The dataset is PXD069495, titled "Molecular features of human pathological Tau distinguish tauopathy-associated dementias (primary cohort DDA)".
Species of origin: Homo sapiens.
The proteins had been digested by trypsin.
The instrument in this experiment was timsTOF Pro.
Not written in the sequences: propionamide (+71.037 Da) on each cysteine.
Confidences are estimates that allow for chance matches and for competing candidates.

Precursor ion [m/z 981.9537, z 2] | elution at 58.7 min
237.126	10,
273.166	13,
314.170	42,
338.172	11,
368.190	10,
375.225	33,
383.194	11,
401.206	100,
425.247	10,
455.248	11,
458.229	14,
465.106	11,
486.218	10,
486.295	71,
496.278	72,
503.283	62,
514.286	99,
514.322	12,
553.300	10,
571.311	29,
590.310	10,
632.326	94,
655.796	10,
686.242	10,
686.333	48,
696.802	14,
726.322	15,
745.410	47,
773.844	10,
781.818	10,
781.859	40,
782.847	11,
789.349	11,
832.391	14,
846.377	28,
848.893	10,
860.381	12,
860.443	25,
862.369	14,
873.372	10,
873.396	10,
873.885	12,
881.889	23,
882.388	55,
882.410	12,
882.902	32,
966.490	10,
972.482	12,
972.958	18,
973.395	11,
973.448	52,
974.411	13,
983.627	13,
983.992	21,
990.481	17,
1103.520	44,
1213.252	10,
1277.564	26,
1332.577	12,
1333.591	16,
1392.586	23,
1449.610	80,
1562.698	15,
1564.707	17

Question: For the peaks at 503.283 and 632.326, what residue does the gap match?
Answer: The observed gap, 129.043, agrees with the residue mass of glutamate (E), 129.043.

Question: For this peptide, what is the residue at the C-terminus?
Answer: Lysine [K].

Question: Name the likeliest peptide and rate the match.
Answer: SLAELGDCNEDLEQVEK - high

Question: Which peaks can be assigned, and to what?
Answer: {"375.225": "y3", "503.283": "y4", "632.326": "y5", "745.410": "y6", "860.443": "y7", "1103.520": "y9", "1277.564": "y10", "1392.586": "y11", "696.802": "y11++", "1449.610": "y12", "1562.698": "y13", "781.859": "y13++", "846.377": "y14++", "881.889": "y15++", "401.206": "b4", "514.286": "b5", "571.311": "b6", "686.333": "b7", "860.381": "b8", "974.411": "b9", "873.372": "y15-NH3++", "383.194": "b4-H2O", "496.278": "b5-H2O", "553.300": "b6-H2O", "486.295": "a5", "832.391": "a8", "972.958": "p-H2O++", "973.448": "p-NH3++", "314.170": "int. LAE", "486.218": "int. DLEQ"}